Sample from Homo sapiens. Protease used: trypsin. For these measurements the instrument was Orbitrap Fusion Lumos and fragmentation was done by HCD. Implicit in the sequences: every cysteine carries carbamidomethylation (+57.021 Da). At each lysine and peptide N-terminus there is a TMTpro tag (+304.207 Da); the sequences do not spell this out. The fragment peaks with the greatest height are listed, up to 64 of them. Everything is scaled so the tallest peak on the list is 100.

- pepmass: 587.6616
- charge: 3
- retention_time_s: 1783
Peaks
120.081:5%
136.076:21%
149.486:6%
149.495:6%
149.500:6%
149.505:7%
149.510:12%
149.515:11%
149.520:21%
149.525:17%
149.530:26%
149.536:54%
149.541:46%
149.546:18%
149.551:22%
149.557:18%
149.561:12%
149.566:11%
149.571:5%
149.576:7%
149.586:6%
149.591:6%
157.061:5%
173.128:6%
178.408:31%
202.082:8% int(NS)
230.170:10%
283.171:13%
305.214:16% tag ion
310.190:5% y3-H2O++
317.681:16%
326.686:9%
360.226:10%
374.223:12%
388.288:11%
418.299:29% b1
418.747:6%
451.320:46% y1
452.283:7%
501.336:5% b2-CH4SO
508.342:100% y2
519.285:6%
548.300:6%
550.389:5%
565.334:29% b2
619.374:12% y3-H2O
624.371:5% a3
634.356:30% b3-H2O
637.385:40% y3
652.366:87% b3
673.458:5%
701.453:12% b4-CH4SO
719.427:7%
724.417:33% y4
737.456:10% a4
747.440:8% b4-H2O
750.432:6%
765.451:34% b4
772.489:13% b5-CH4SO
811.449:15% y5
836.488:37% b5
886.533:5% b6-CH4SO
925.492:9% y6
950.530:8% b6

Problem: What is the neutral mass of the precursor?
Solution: (m/z − 1.00728) × 3 = 1759.963 Da.

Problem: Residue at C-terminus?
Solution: Lysine, symbol K.

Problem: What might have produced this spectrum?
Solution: LM(ox)SLANSSEGK
Match confidence: confident
Other candidates: none

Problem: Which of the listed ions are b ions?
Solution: b1, b2, b3, b4, b5 and b6.

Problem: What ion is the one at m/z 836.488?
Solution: m/z 836.488 is due to b5, that is, the first 5 residues (LMSLA), charge 1+.